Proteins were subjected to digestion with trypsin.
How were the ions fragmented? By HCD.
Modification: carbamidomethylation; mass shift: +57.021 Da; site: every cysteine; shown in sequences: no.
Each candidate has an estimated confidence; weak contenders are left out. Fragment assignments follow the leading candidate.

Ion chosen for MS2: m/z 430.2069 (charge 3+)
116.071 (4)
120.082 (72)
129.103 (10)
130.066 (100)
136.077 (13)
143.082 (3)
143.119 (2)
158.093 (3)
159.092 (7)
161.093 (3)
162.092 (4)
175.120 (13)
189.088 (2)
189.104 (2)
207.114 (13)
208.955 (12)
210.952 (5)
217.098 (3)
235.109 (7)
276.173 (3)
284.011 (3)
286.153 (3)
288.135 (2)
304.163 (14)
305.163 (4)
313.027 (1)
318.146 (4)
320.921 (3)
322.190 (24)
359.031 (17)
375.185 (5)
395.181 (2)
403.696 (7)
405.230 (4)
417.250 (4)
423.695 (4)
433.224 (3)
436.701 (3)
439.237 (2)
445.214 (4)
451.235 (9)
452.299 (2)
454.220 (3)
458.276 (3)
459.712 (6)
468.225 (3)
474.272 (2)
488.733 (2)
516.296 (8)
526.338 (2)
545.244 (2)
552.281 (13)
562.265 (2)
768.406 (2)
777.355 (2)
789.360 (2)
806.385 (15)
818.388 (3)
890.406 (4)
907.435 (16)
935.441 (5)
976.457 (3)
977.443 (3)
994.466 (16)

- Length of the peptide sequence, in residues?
  Residues: 10.

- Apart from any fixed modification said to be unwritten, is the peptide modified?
  None.

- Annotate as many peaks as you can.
  175.120 [y1 +R]; 322.190 [y2 +F]; 451.235 [y3 +E]; 552.281 [y4 +T]; 235.109 [b2 +FS]; 158.093 [y1-NH3]; 305.163 [y2-NH3]; 433.224 [y3-H2O]; 375.185 [y6-H2O 2+]; 935.441 [y7-H2O]; 468.225 [y7-H2O 2+]; 562.265 [y9-H2O 2+]; 217.098 [b2-H2O]; 318.146 [b3-H2O]; 207.114 [a2]; 120.082 [immonium F]; 159.092 [immonium W]

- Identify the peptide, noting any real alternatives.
  FSTWTNTEFR
Assignment confidence: 0.99
Lower-ranked matches: none close

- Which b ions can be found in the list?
  b2.

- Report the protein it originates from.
  Epoxide hydrolase 1 (EPHX1, P07099), residues 329 to 338.

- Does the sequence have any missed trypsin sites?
  No, none.

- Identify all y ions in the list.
  y1, y2, y3 and y4.